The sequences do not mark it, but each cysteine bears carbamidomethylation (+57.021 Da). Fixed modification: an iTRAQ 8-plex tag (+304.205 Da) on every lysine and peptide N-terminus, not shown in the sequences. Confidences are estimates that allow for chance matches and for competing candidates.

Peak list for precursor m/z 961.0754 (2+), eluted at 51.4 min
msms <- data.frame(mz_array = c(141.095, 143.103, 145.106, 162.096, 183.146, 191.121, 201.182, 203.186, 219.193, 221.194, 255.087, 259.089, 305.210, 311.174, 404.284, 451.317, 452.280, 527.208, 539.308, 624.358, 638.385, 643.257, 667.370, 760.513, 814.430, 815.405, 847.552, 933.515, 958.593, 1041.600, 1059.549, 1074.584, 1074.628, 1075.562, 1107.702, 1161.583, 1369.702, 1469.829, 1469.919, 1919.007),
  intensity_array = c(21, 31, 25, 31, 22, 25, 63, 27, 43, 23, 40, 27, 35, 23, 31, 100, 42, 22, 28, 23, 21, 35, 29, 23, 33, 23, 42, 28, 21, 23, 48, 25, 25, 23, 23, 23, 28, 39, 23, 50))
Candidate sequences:
  FSQFFISPLVK, 99%
Modifications: only the fixed ones
Formula: C80[13C]14H145N19[15N]2O21
Mass error: +1.5 ppm
Intensity explained: 30%
Cleavages seen: 7 of 10
Neutral mass: 1920.136 Da
Order taken from the database: F5-I6, P8-V10
Matched peaks: intact tag = 305.210, y1 = 451.317, b1 = 452.280, b2 = 539.308, b3 = 667.370, y4 = 760.513, b4 = 814.430, y5 = 847.552, b6 = 1074.584, y7 = 1107.702

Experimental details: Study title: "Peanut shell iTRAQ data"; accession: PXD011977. The biological source of the sample is Arachis hypogaea. Conditions of this sample: run type: fraction series; material: shell; extract: high-pH reversed-phase peptide fraction; itraq channels: mixed treatment conditions. Protein cleavage by trypsin. Measured on TripleTOF 5600.